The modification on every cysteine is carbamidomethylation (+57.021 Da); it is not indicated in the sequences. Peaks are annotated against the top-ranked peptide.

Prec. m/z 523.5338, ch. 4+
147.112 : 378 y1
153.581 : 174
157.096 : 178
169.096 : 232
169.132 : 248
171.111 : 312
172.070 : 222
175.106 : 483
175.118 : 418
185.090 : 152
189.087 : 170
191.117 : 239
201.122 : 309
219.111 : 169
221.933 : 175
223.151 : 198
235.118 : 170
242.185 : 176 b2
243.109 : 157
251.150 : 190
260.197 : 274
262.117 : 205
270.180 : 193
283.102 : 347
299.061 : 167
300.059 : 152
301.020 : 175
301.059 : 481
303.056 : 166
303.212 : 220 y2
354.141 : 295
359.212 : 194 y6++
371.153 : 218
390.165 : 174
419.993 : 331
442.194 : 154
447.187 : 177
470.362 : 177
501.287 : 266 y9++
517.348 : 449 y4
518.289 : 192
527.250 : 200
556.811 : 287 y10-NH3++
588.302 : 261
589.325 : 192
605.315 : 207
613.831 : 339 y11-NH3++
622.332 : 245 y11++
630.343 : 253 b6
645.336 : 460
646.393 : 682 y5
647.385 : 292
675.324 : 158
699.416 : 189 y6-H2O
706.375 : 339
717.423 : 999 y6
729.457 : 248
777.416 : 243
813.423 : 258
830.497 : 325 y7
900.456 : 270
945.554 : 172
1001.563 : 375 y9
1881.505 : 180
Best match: LKTDTAAFNQGNLAETLRK
P(correct): 0.99
Modifications: none; Calculated monoisotopic mass: 2090.1120 Da; Precursor mass error: -2.8 ppm; Matched intensity: 32%; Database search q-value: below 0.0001; Observed mass: 2090.106 Da

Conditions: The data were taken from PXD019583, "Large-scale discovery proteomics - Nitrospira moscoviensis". Taxonomy: Nitrospira moscoviensis. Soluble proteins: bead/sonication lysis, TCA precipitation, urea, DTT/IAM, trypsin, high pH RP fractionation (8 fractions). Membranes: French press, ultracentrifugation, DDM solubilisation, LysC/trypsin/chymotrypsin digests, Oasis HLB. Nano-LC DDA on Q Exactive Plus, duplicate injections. Experimental condition: run type: fraction series; strain: M-1; genome: NZ_CP011801.1; material: cells; medium: NOB mineral salts medium with nitrite; setting: membrane bioreactor, steady state; extract: soluble protein fraction, high pH reversed-phase fractionated; fraction: high pH fraction 6. The enzyme used for digestion was trypsin.